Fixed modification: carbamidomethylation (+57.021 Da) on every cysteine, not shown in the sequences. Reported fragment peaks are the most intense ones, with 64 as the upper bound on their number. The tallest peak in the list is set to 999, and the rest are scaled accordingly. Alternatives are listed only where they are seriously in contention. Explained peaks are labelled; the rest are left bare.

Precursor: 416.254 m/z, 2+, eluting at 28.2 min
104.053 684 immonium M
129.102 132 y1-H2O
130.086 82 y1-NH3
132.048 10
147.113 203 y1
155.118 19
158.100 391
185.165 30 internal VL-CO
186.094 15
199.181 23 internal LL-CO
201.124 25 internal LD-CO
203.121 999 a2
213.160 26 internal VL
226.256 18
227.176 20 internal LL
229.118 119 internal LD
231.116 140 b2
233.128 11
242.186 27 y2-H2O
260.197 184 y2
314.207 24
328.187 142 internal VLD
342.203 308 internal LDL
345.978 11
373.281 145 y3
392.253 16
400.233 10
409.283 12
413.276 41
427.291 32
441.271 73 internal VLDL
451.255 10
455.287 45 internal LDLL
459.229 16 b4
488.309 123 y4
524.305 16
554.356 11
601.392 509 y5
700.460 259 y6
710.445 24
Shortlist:
  MVLDLLK | confident, 99%
Modifications: none | Elemental formula: C38H70N8O10S

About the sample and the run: Proteins were cut into peptides with trypsin. The instrument in this experiment was Orbitrap Exploris 480.